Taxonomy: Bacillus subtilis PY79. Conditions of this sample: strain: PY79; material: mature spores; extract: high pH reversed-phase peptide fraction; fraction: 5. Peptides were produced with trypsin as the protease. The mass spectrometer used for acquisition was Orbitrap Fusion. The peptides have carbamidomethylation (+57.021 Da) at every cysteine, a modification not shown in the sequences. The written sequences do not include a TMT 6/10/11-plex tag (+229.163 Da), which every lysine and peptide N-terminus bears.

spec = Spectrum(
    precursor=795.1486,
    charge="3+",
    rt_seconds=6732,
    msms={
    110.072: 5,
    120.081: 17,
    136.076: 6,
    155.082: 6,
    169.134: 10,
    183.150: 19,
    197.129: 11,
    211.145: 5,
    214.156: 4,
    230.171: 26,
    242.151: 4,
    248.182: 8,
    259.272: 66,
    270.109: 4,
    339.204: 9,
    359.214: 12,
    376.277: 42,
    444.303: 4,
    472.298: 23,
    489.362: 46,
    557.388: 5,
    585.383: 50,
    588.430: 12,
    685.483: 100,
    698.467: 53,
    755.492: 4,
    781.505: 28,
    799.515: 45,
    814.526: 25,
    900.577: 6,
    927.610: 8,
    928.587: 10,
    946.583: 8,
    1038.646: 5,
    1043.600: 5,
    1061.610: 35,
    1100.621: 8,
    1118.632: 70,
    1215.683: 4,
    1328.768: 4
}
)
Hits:
  ELLLTFDGPIQIEPVLK: firm
Chemical formula: C107[13C]8H189N21[15N]2O30 | Intensity explained: 87% | Backbone bonds with an ion: 16 of 16 | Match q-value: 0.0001 | Protein match: Isochorismate synthase MenF (menF, P23973) | Protein's organism: Bacillus subtilis | Observed mass: 2382.424 Da | Residues whose order the peaks leave open: none
Assignments: {"376.277": "y1", "489.362": "y2", "588.430": "y3", "685.483": "y4", "814.526": "y5", "927.610": "y6", "359.214": "b1", "472.298": "b2", "585.383": "b3", "698.467": "b4", "799.515": "b5", "946.583": "b6", "1061.610": "b7", "1118.632": "b8", "1215.683": "b9", "1328.768": "b10", "1038.646": "y7-17", "781.505": "b5-18", "1043.600": "b7-18", "1100.621": "b8-18", "444.303": "a2", "557.388": "a3", "155.082": "GP internal", "169.134": "PV-28 internal", "183.150": "PI-28 internal", "197.129": "PV internal", "211.145": "PI internal", "214.156": "IQ-28 internal", "242.151": "IQ internal", "270.109": "DGP internal", "339.204": "PIQ internal", "120.081": "immonium F", "230.171": "whole tag"}